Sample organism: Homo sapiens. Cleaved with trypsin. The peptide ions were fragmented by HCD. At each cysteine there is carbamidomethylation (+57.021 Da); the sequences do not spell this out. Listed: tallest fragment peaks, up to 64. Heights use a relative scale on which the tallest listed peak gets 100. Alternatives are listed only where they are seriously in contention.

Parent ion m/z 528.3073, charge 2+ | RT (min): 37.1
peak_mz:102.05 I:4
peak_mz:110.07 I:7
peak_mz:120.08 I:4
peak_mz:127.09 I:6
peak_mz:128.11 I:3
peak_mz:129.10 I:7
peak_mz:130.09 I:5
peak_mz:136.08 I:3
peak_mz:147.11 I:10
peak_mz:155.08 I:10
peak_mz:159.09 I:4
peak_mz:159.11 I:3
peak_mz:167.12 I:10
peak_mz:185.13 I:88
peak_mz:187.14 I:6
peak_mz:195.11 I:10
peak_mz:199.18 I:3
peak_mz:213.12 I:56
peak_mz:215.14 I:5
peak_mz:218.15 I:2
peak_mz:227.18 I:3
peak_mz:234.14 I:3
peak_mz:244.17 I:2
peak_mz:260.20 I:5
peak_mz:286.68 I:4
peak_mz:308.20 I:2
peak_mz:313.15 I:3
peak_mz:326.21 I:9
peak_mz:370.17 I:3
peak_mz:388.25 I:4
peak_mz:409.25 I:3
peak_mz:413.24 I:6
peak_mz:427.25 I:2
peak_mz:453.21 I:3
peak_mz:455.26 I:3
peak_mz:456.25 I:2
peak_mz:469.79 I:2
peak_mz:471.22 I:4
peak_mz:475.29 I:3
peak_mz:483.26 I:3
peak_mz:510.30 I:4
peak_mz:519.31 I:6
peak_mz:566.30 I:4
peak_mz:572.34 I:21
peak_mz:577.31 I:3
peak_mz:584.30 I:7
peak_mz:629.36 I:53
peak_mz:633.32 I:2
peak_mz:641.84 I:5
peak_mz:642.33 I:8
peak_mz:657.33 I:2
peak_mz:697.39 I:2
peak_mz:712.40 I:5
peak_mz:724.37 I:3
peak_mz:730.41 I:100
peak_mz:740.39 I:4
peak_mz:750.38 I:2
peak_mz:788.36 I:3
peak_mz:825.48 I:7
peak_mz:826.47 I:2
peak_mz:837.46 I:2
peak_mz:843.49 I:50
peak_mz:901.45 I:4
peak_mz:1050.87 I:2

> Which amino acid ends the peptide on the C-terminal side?
The residue is lysine (K).

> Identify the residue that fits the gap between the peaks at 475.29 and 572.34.
A residue mass of 97.05, that of proline (P), matches the observed gap of 97.05.

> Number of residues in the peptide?
10 residues in total.

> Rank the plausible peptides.
1. [+42.0106]-GLLTGPSQLK, 99%

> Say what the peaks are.
int GP-CO (127.09), y1-H2O (129.10), y1-NH3 (130.09), y1 (147.11), int GP (155.08), a2 (185.13), int LT-CO (187.14), b2-H2O (195.11), int LL-CO (199.18), b2 (213.12), int LT (215.14), int LL (227.18), y2 (260.20), y5^2 (286.68), b3-H2O (308.20), int PSQ (313.15), b3 (326.21), int GPSQ (370.17), y3 (388.25), b4-H2O (409.25), y8-H2O^2 (413.24), b4 (427.25), y9-H2O^2 (469.79), y4 (475.29), p-H2O^2 (519.31), y5 (572.34), y6 (629.36), y7-H2O (712.40), y7 (730.41), y8-H2O (825.48), y8-NH3 (826.47), y8 (843.49)

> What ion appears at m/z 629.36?
m/z 629.36: y6, the last 6 residues (GPSQLK), charge 1+.